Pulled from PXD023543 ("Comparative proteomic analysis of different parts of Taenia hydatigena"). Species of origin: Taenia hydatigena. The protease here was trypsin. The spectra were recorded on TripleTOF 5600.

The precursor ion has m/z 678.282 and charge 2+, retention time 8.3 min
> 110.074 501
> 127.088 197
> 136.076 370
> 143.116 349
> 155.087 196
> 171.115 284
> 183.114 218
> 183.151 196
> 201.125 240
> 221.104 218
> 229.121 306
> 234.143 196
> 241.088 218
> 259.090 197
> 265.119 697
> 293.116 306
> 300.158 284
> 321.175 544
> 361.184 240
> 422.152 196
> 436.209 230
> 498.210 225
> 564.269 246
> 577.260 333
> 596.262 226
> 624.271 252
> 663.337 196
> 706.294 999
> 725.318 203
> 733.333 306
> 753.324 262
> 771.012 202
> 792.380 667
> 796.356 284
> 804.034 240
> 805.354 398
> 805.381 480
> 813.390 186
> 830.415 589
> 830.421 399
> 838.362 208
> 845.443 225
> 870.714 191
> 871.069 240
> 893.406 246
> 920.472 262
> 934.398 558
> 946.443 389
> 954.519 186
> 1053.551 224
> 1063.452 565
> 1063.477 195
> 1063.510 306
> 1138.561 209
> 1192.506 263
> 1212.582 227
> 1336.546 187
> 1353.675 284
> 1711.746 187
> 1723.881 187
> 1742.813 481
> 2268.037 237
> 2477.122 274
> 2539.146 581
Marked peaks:
- y3 +ADR, 361.184
- y5 +ES, 577.260
- y6 +E, 706.294
- y7 +V, 805.381
- y8 +E, 934.398
- y9 +E, 1063.452
- y10 +E, 1192.506
- b2 +YE, 293.116
- b3 +E, 422.152
- a2, 265.119
- Y immonium, 136.076
Putative IDs:
  YEEEVEESADR	0.99
Calculated mass: 1354.5525 Da
Share of listed intensity explained: 25%
Cleavages seen: 7 of 10
From protein: Anion exchange protein (TcWFU_008009, A0ABR4Q8A5)
Observed mass: 1354.549 Da
Order not shown by the fragments: E7-S8, A9-R11